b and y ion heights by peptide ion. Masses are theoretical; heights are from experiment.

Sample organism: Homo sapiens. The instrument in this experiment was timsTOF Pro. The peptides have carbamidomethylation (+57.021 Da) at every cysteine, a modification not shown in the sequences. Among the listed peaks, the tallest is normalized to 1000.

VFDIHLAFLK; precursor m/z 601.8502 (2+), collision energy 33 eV
247.144; 140 b2
260.197; 269 y2
362.171; 581 b3
407.265; 65 y3
475.255; 237 b4
478.302; 344 y4
591.386; 570 y5
612.314; 247 b5
725.398; 296 b6
728.445; 1000 y6
796.435; 54 b7
841.529; 409 y7
943.504; 204 b8
956.556; 365 y8
1056.588; 65 b9
1103.625; 290 y9

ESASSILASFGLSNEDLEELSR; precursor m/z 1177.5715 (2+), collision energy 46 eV
262.151; 582 y2
288.119; 673 b3
375.235; 827 y3
462.183; 490 b5
504.278; 1000 y4
575.267; 571 b6
633.320; 439 y5
688.351; 255 b7
746.404; 286 y6
759.388; 653 b8
846.420; 949 b9
861.431; 286 y7
990.474; 888 y8
993.489; 377 b10
1050.510; 326 b11
1104.517; 224 y9
1163.594; 235 b12
1191.549; 735 y10
1361.654; 500 y12
1508.723; 112 y13
1595.755; 521 y14
1666.792; 521 y15

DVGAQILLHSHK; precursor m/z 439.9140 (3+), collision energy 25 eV
215.103; 560 b2
254.635; 409 y4 2+
284.172; 749 y2
311.177; 723 y5 2+
371.204; 616 y3
488.290; 421 y8 2+
508.263; 1000 y4
552.320; 516 y10 2+
584.304; 377 b6
621.347; 812 y5
734.431; 604 y6
847.515; 308 y7
975.573; 371 y8

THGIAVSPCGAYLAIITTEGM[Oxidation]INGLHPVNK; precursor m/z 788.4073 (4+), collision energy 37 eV
239.114; 544 b2
382.208; 644 b8 2+
409.219; 376 b4
457.277; 743 y4
480.257; 456 b5
490.735; 911 b10 2+
526.253; 1000 b11 2+
579.325; 653 b6
594.336; 723 y5
598.316; 980 y11 2+
607.785; 733 b12 2+
664.327; 703 b13 2+
666.357; 495 b7
713.361; 673 y13 2+
763.885; 584 y14 2+
876.969; 485 y16 2+
878.484; 248 y8
912.488; 555 y17 2+
923.440; 406 b9
969.030; 555 y18 2+
1050.562; 257 y19 2+
1051.499; 376 b11
1194.606; 129 y22 2+
1214.562; 208 b12
1324.668; 99 y12
1526.763; 139 y14

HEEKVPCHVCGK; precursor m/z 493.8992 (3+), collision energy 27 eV
267.109; 662 b2
312.161; 571 b5 2+
360.687; 880 b6 2+
364.165; 910 y3
380.665; 496 y6 2+
396.151; 459 b3
429.191; 1000 y7 2+
440.703; 474 b7 2+
463.233; 774 y4
478.726; 466 y8 2+
509.232; 654 b8 2+
524.246; 391 b4
542.773; 609 y9 2+
558.766; 917 b9 2+
600.292; 631 y5
623.315; 511 b5
638.782; 459 b10 2+
671.816; 466 y11 2+
760.323; 564 y6
857.376; 428 y7
880.398; 391 b7
956.444; 602 y8
1084.539; 218 y9